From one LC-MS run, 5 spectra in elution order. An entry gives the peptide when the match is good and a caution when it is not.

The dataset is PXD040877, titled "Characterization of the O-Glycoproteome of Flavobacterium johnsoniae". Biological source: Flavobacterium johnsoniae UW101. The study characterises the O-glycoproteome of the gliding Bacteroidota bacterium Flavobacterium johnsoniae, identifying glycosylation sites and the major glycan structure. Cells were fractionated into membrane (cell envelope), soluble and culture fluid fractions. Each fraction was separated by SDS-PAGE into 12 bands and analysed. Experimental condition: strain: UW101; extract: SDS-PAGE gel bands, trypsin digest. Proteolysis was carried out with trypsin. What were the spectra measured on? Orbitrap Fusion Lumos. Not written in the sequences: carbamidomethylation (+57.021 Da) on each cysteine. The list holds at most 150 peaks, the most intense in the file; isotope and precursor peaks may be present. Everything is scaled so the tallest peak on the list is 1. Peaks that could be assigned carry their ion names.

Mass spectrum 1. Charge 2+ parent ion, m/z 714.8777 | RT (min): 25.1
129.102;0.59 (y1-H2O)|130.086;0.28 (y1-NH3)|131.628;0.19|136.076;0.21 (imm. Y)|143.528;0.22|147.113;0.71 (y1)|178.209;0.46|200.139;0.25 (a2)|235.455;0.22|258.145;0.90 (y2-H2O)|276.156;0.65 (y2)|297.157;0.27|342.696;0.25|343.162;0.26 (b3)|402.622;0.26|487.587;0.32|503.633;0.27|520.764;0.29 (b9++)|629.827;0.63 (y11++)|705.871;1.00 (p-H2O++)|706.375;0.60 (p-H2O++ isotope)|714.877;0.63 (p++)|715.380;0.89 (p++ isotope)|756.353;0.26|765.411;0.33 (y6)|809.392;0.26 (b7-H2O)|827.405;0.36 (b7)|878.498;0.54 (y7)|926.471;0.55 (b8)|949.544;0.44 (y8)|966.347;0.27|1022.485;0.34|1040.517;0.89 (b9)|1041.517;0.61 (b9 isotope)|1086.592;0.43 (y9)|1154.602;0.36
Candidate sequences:
1. (+42.01)-KGDHAIYVNIEK - 85%
2. none of these - 15%
Order not shown by the fragments: G2-D3

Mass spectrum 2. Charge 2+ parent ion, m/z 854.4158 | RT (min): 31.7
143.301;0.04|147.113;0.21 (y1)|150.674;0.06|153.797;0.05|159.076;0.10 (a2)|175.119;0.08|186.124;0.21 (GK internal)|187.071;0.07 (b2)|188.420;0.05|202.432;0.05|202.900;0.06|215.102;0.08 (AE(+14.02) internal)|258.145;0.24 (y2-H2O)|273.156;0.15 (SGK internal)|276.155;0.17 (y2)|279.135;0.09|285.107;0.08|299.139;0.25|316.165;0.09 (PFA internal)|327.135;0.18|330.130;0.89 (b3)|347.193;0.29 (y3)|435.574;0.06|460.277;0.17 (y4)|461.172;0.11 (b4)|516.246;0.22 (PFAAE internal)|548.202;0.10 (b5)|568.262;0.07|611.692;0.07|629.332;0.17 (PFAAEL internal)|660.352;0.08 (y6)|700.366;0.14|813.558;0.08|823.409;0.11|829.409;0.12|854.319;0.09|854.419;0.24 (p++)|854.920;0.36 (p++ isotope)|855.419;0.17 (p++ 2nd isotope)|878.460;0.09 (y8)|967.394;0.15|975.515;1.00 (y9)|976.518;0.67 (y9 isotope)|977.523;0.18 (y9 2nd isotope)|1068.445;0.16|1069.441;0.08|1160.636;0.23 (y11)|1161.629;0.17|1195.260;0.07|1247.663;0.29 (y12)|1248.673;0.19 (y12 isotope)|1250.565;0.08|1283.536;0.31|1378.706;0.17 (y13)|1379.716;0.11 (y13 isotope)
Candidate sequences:
1. DAE(+14.02)MSGKPFAAELAEK - 90%
Order not shown by the fragments: D1-A2, G6-K7, F9-A10, A11-E12

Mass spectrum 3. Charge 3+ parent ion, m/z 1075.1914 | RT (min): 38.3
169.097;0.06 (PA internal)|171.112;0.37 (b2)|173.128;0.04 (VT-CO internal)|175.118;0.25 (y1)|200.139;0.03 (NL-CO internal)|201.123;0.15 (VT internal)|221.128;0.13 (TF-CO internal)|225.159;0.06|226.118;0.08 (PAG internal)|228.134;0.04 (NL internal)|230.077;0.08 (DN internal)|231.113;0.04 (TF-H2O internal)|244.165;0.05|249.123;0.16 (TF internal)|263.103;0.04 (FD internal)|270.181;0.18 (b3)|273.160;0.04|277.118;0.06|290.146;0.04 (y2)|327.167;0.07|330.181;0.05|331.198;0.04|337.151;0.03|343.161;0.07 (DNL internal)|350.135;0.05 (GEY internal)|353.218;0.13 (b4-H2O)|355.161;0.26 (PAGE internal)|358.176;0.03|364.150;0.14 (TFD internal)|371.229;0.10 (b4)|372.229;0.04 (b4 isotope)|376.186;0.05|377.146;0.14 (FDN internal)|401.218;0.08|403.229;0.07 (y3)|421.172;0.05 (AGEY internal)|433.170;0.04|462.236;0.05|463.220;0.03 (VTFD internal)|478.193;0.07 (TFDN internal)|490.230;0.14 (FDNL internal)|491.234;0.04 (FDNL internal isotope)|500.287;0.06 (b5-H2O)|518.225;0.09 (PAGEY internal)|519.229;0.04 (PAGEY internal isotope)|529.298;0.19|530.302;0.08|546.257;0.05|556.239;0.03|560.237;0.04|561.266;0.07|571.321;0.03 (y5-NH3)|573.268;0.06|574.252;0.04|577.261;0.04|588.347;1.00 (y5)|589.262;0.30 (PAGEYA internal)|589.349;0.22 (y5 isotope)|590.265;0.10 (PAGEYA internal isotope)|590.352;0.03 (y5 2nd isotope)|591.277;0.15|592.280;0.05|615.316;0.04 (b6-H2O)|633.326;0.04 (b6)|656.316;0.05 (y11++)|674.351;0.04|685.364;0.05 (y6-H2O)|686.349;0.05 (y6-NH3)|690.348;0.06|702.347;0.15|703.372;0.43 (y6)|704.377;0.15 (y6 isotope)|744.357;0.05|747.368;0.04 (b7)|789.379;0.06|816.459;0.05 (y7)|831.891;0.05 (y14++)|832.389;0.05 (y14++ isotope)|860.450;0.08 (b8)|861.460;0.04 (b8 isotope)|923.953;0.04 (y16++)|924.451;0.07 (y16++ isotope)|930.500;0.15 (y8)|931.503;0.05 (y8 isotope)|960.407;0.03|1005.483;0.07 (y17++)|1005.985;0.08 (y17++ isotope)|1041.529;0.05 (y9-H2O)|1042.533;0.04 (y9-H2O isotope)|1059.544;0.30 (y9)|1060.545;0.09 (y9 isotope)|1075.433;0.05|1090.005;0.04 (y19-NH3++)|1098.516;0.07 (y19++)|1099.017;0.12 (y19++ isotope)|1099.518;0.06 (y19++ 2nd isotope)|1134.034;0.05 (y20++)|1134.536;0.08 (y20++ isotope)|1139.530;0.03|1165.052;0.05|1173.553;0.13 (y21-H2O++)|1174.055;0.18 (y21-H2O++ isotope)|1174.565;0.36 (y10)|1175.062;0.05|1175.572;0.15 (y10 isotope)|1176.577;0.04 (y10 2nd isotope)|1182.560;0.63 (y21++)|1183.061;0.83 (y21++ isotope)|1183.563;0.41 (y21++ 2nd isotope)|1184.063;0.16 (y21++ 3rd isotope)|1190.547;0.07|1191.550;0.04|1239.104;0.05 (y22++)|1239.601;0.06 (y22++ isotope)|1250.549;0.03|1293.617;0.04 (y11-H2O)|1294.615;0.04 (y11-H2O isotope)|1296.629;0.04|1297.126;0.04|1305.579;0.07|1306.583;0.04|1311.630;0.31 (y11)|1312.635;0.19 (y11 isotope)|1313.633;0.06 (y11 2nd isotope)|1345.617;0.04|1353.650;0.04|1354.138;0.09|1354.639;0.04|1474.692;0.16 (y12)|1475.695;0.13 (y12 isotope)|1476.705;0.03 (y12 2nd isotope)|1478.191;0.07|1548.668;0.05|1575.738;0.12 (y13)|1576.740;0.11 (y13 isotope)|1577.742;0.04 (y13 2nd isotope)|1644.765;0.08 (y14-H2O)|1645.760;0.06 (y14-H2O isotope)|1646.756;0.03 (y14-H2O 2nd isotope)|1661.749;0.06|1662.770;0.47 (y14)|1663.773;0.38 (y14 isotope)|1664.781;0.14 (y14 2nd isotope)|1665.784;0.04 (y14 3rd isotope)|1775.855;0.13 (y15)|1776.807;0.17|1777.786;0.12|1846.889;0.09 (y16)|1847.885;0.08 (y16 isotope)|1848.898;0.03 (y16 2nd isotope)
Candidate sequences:
1. AVVTFDNLPAGEYAISTYHDENIN(+0.98)GKLDR - 99%
Order not shown by the fragments: A1-V2, F5-D6, G11-E12, G25-K26

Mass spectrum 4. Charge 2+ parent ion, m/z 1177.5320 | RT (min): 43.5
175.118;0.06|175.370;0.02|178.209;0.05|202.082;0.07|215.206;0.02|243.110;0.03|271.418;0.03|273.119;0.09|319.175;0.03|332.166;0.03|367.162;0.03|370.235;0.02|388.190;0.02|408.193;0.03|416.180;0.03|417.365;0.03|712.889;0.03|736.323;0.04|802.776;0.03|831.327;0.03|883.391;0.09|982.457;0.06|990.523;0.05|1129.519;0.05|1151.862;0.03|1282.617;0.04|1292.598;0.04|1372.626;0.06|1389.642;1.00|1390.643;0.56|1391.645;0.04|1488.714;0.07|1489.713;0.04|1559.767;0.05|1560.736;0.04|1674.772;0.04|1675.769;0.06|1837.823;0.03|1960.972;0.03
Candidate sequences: unassigned

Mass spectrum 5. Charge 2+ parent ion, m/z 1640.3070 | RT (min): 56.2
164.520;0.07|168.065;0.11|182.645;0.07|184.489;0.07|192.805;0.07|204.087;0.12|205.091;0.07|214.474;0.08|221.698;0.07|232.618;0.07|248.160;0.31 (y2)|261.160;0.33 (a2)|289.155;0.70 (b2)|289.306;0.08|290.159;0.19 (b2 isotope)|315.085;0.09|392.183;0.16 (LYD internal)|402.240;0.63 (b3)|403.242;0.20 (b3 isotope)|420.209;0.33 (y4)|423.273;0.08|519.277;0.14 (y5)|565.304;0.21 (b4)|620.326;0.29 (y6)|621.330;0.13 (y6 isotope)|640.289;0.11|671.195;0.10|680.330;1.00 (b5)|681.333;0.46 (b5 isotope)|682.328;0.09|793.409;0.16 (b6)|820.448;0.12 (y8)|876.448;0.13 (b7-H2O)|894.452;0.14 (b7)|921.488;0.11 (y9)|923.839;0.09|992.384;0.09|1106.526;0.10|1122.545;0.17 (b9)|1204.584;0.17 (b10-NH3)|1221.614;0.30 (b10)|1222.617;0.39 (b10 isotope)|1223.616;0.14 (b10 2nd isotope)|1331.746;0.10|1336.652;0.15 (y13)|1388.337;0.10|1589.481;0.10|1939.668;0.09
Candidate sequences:
1. (+26.02)-VYLYDLTNNVPLADYYADQTTSLTVGDTK - 90%
Order not shown by the fragments: V1-Y2, P11-Y16, A17-T20, S22-L23, G26-D27, T28-K29